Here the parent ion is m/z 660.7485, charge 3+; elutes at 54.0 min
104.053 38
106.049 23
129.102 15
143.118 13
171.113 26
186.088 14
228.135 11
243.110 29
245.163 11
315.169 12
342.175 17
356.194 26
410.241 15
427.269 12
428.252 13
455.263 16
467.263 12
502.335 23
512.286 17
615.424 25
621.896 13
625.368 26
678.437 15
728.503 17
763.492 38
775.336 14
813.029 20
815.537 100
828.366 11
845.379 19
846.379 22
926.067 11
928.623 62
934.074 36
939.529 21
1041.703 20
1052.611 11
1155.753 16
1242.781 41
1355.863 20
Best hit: IGGQVGIISNLLSILNLKK
Match probability: 99%
Modified residues: none | Chemical formula: C90H162N24O25 | Calculated monoisotopic mass: 1979.2143 Da | Intensity explained: 79% | Bonds covered: 15 of 18 | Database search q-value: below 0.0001 | Protein match: ADP-specific phosphofructokinase (pfkC, Q6LXQ3) | Residues: 102-120 | Order not fixed by the main ion series: N16-K19
Ions assigned: 129.10 y1-H2O; 143.12 a2; 171.11 b2; 186.09 int(GQ); 228.14 b3; 243.11 int(GGQ); 315.17 int(ISN); 356.19 b4; 427.27 a5; 428.25 int(IISN); 455.26 b5; 502.34 y4; 512.29 b6; 615.42 y5; 621.90 y11²⁺; 625.37 b7; 678.44 y12²⁺; 728.50 y6; 763.49 y14²⁺; 813.03 y15²⁺; 815.54 y7; 928.62 y8; 934.07 y18²⁺; 939.53 b10; 1041.70 y9; 1052.61 b11; 1155.75 y10; 1242.78 y11; 1355.86 y12

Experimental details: The study's record names Nitratidesulfovibrio vulgaris str. Hildenborough and Methanococcus maripaludis S2. Sample details: treatment: monoculture; material: whole cells; medium: CCMA medium, anaerobic, 37 °C; time: stationary phase. The proteins were cleaved with trypsin. Run on Orbitrap Exploris 480, fragmented with HCD.